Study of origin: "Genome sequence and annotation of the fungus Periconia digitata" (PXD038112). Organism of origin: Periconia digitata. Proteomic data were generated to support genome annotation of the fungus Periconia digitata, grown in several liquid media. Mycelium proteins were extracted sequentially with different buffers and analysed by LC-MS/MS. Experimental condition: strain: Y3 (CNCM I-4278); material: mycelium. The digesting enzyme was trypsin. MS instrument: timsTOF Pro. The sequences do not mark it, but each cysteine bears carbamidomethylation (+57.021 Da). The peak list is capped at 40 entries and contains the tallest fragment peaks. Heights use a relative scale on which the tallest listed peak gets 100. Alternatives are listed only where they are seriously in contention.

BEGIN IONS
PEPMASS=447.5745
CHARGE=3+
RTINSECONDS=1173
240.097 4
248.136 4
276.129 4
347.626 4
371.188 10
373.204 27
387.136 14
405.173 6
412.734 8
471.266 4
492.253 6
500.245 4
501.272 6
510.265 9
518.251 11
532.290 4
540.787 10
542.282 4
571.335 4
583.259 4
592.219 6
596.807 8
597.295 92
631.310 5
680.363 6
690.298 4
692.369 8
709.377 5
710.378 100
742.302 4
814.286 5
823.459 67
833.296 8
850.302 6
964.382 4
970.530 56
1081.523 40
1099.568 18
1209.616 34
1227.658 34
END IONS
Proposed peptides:
- IEQFLISHPEK | 0.99
PTMs: none
Molecular formula: C62H97N15O18
Calculated mass: 1339.7136 Da
Precursor error: -8.9 ppm
Share of listed intensity explained: 67%
Bonds covered: 6 of 10
Species: Periconia digitata
Stretches of unproven order: I1-Q3, P9-K11
Labelled peaks:
m/z 371.188: b3
m/z 373.204: y3
m/z 405.173: internal EQF
m/z 492.253: y4-H2O
m/z 500.245: b4-H2O
m/z 510.265: y4
m/z 518.251: b4
m/z 540.787: y9-H2O^2
m/z 597.295: y5
m/z 692.369: y6-H2O
m/z 710.378: y6
m/z 823.459: y7
m/z 970.530: y8
m/z 1209.616: y10-H2O